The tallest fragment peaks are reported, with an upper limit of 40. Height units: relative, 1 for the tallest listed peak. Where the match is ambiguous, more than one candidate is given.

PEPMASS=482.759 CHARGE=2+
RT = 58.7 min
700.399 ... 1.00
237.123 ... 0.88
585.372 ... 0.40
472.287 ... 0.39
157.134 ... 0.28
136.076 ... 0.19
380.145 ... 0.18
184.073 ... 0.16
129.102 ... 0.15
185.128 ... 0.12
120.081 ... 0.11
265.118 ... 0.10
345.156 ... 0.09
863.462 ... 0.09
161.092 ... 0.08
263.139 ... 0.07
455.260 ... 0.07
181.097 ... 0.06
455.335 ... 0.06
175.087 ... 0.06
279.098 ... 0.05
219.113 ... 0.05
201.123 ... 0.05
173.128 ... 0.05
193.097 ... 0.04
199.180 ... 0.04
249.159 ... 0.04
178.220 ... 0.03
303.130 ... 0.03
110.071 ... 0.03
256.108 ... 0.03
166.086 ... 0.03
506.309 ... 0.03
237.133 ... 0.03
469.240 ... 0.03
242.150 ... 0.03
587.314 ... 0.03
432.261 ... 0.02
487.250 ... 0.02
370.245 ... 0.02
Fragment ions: 700.399 (y(6)); 237.123 (a(2)); 585.372 (y(5)); 472.287 (y(4)); 136.076 (imm Y); 380.145 (b(3)); 265.118 (b(2)); 863.462 (y(7)); 455.260 (y(4)-NH3); 279.098 (internal-YD); 201.123 (y(2)-H2O)
Rank 1: TYDLPRSL
Match confidence: 0.99
Elemental formula: C43H69N11O14
Explained intensity: 65%
Bond coverage: 4 of 7
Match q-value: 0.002
Organism: Homo sapiens
Neutral mass: 963.503 Da

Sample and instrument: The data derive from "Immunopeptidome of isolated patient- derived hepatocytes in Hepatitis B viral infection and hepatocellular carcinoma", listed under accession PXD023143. The analysed material came from Homo sapiens. The study maps HLA class I peptides presented by primary hepatocytes isolated from liver tissue of patients with HBV infection and/or hepatocellular carcinoma, to find HBV-derived and tumour-associated antigen peptides for immunotherapy. Hepatocytes from tumour-free and tumour tissues were isolated without perfusion, HLA-I complexes were immunoprecipitated, and the eluted peptides were identified by LC-MS/MS. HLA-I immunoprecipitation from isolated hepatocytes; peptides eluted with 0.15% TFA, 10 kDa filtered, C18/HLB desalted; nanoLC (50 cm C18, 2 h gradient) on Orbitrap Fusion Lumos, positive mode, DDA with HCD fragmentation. Sample details: extract: HLA-I bound peptides (immunoprecipitation). Was there a digestion step? No, the peptides were measured without protease treatment. Instrument: Orbitrap Fusion Lumos; fragmentation: HCD.